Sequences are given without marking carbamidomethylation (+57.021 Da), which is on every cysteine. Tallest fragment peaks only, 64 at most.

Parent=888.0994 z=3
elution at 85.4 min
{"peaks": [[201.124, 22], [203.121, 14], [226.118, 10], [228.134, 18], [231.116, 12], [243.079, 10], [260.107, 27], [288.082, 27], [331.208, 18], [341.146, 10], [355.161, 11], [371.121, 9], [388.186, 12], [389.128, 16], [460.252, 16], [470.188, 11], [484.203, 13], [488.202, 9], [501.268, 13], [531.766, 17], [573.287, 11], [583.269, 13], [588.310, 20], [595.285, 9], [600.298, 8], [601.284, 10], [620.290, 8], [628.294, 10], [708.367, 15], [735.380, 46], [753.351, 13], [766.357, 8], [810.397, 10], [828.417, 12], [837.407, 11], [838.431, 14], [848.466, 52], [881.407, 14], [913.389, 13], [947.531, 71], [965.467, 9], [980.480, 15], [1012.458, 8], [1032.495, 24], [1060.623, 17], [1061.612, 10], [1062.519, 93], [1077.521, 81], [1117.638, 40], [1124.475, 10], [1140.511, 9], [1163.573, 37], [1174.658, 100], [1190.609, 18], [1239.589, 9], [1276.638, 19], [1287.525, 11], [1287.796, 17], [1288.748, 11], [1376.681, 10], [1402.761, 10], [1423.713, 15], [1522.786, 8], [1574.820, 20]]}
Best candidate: MQPGADGQQVQVFLTPQELEQYR (prob. 99%)
PTMs: none; Formula: C116H180N32O38S; Mass error: -3.5 ppm; Explained intensity: 28%; Cleavages seen: 12 of 22; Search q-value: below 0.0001; Organism: Myxococcus xanthus; Residues the ladder does not order: M1-Q2, P3-Q9, E20-R23
Matched peaks: int. PGA = 226.118, b2-NH3 = 243.079, b2 = 260.107, int. PGAD = 341.146, int. PQE = 355.161, y8++ = 531.766, y9-H2O++ = 573.287, y4 = 595.285, y5 = 708.367, y6 = 837.407, b9 = 913.389, y7 = 965.467, b10 = 1012.458, y8 = 1062.519, b11 = 1140.511, y9 = 1163.573, b12 = 1239.589, y10 = 1276.638, y11 = 1423.713, y12 = 1522.786

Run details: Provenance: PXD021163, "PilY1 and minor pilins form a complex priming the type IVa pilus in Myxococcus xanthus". Organism(s): Myxococcus xanthus DK 1622. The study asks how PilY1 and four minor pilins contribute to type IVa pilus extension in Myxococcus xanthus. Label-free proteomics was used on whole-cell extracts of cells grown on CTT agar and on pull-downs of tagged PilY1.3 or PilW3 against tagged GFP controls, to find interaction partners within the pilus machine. Conditions of this sample: strain: DK1622 derivative. Cleavage enzyme: trypsin. Run on Q Exactive.